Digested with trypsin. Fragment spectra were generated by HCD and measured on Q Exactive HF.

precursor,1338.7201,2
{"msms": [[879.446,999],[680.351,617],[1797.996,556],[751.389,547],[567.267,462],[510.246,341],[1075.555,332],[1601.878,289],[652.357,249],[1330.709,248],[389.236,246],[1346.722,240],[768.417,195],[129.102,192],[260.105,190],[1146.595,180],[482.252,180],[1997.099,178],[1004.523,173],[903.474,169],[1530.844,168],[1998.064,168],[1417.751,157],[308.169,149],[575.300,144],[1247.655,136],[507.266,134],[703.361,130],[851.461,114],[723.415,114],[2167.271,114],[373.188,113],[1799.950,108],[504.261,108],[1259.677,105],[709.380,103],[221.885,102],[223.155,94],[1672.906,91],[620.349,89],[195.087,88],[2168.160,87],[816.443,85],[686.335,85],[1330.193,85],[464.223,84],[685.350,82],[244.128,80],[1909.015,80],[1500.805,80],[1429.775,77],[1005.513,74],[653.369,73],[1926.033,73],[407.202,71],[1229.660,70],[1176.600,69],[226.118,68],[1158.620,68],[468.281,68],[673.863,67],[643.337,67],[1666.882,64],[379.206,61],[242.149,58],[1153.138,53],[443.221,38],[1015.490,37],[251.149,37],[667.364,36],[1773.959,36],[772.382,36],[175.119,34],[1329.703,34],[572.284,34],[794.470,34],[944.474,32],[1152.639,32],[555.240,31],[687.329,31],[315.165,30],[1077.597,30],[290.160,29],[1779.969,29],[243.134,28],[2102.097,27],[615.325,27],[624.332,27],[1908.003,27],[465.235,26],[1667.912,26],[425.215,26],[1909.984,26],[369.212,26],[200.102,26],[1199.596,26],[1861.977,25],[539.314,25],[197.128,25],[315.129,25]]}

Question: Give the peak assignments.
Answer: 389.236 (y3+ +KEI), 504.261 (y4+ +D), 575.300 (y5+ +A), 703.361 (y6+ +Q), 816.443 (y7+ +L), 903.474 (y8+ +S), 1004.523 (y9+ +T), 1146.595 (y11+ +AA), 1259.677 (y12+ +L), 1330.709 (y13+ +A), 1429.775 (y14+ +V), 1500.805 (y15+ +A), 1797.996 (y18+ +PVT), 1926.033 (y19+ +Q), 1997.099 (y20+ +A), 1152.639 (y23++ +HGI), 260.105 (b2+ +MQ), 373.188 (b3+ +L), 510.246 (b4+ +H), 567.267 (b5+ +G), 680.351 (b6+ +I), 751.389 (b7+ +A), 879.446 (b8+ +Q), 1075.555 (b10+ +PV), 1176.600 (b11+ +T), 1247.655 (b12+ +A), 1346.722 (b13+ +V), 673.863 (b13++), 1417.751 (b14+ +A), 709.380 (b14++), 1530.844 (b15+ +L), 1601.878 (b16+ +A), 1672.906 (b17+ +A), 1773.959 (b18+ +T), 243.134 (y2-H2O+), 685.350 (y6-H2O+), 686.335 (y6-NH3+), 1779.969 (y18-H2O+), 1908.003 (y19-H2O+), 1909.015 (y19-NH3+), 1158.620 (b11-H2O+), 482.252 (a4+), 652.357 (a6+), 1329.703 (p-H2O++), 1330.193 (p-NH3++), 195.087 (int. HG), 197.128 (int. PV), 200.102 (int. AQ), 223.155 (int. LH-CO), 226.118 (int. QP), 242.149 (int. QL), 244.128 (int. DK), 251.149 (int. LH), 308.169 (int. LHG), 315.129 (int. QAD), 315.165 (int. ADK), 369.212 (int. PVTA), 379.206 (int. QLH), 443.221 (int. QADK), 468.281 (int. PVTAV), 539.314 (int. PVTAVA), 1153.138 (y23++ iso1)

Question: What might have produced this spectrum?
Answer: {"MQLHGIAQPVTAVALAATSLQADKEI": "confident"}